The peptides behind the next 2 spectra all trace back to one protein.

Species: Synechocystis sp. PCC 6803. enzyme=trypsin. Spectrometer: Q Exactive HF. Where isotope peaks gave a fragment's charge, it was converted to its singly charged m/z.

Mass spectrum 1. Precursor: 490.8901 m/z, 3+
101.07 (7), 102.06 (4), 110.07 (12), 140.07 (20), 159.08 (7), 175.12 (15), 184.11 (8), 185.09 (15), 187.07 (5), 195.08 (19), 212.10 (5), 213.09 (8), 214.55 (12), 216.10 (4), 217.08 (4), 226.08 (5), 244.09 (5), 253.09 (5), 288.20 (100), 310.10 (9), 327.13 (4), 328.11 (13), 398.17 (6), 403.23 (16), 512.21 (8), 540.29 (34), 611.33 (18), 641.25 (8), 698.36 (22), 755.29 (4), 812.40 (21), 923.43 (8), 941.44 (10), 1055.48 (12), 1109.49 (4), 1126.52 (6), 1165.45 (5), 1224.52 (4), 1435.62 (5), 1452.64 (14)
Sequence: QTDANENSAHDIR
Estimated probability: 99%
Peak identities:
175.12  y1 +R
288.20  y2 +I
403.23  y3 +D
540.29  y4 +H
611.33  y5 +A
698.36  y6 +S
812.40  y7 +N
941.44  y8 +E
1055.48  y9 +N
1126.52  y10 +A
923.43  y8-H2O
1109.49  y10-NH3
1224.52  y11-NH3
212.10  b2-H2O
213.09  b2-NH3
327.13  b3-H2O
328.11  b3-NH3
398.17  b4-H2O
512.21  b5-H2O
641.25  b6-H2O
755.29  b7-H2O
1165.45  b11-H2O
101.07  a1
159.08  internal SA
187.07  internal DA
216.10  internal NE-CO
217.08  internal TD
226.08  internal NE-H2O
244.09  internal NE
253.09  internal HD
102.06  Imm-E
110.07  Imm-H

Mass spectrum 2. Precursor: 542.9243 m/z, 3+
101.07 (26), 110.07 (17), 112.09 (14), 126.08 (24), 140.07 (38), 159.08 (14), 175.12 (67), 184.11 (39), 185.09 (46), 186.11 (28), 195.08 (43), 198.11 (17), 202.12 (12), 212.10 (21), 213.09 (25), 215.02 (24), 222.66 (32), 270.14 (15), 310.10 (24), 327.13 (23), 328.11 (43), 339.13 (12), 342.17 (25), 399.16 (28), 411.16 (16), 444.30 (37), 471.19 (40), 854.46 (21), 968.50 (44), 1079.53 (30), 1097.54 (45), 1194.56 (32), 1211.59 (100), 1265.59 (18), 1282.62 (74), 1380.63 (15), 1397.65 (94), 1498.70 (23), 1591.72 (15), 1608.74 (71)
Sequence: QTDANENSAHDIRR
Estimated probability: 99%
Peak identities:
175.12  y1 +R
444.30  y3 +IR
222.66  y3++
854.46  y7
968.50  y8 +N
1097.54  y9 +E
1211.59  y10 +N
1282.62  y11 +A
1397.65  y12 +D
1498.70  y13 +T
1079.53  y9-H2O
1194.56  y10-NH3
1265.59  y11-NH3
1380.63  y12-NH3
212.10  b2-H2O
213.09  b2-NH3
327.13  b3-H2O
328.11  b3-NH3
101.07  a1
202.12  a2
159.08  internal SA
411.16  internal SAHD
110.07  Imm-H
112.09  Imm-R-NH3

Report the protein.
Phycobilisome 8.9 kDa linker polypeptide, phycocyanin-associated, rod (cpcD, P73202).

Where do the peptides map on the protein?
QTDANENSAHDIR (29-41), QTDANENSAHDIRR (29-42).

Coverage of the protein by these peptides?
The peptides include 14 of the 83 residues of the protein (17%).